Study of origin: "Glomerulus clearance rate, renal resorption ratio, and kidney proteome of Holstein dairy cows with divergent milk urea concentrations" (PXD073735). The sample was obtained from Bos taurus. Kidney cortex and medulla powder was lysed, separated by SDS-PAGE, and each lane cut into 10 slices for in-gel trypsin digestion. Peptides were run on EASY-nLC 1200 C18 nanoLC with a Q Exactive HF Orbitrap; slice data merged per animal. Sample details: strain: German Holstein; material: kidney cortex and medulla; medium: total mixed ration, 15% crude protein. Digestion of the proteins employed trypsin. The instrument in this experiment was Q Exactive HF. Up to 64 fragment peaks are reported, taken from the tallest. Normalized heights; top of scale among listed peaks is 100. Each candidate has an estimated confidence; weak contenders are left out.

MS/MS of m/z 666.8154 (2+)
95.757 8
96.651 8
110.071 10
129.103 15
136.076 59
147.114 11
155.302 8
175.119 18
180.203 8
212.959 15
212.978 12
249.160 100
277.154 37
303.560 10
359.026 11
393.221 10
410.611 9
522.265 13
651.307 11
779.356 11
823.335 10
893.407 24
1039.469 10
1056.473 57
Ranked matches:
1) YIYNQEEFAR - 0.99
Modifications: none; Molecular formula: C61H85N15O19; Calculated monoisotopic mass: 1331.6146 Da; Error: +1.2 ppm; Intensity explained: 70%; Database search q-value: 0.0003; Protein: Leukocyte antigen (BoLA-DQB, Q9TVC7); Location: 62-71; Measured neutral mass: 1331.616 Da; Order not fixed by the main ion series: Y1-I2, F8-A9
Fragment matches: 136.076 = imm. Y; 175.119 = y1; 249.160 = a2; 277.154 = b2; 393.221 = y3; 522.265 = y4; 651.307 = y5; 779.356 = y6; 893.407 = y7; 1056.473 = y8